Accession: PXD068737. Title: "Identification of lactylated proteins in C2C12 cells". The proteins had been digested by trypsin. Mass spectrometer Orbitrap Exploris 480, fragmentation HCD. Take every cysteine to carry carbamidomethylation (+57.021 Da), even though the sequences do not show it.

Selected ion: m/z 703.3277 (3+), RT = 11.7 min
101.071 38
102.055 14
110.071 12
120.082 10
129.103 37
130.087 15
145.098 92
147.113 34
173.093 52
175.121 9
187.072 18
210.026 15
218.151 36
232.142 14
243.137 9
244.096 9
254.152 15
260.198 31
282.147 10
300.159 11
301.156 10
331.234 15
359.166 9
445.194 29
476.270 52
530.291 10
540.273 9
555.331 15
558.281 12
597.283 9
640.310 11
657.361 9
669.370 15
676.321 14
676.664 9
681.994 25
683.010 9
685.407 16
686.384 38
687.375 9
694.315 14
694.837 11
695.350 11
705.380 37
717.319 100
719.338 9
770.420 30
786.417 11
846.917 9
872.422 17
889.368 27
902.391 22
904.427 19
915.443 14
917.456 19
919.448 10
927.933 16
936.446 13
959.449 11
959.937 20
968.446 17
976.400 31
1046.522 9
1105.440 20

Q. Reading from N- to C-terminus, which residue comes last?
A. K, that is, lysine.

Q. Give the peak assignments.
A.
- y1 +K, 147.113
- y2 +A, 218.151
- y3 +L, 331.234
- y5 +SH, 555.331
- y6 +N, 669.370
- y7 +T, 770.420
- y8 +M[Oxidation], 917.456
- y14²⁺, 846.917
- y15²⁺ +D, 904.427
- y16²⁺ +Q, 968.446
- b2 +TA, 173.093
- b3 +Q, 301.156
- b6 +DKI, 657.361
- b8 +EE, 915.443
- b15²⁺, 889.368
- y1-H2O, 129.103
- y1-NH3, 130.087
- y12-H2O²⁺, 717.319
- y15-CH4SO²⁺, 872.422
- y16-CH4SO²⁺, 936.446
- y16-H2O²⁺, 959.449
- y16-NH3²⁺, 959.937
- a2, 145.098
- precursor-CH4SO³⁺, 681.994
- IE internal, 243.137
- QD internal, 244.096
- Q immonium, 101.071
- E immonium, 102.055
- H immonium, 110.071

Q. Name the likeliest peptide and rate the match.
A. TAQDKIEEM[Oxidation]EM[Oxidation]TNSHLAK
Confidence: near certain
Competing matches: -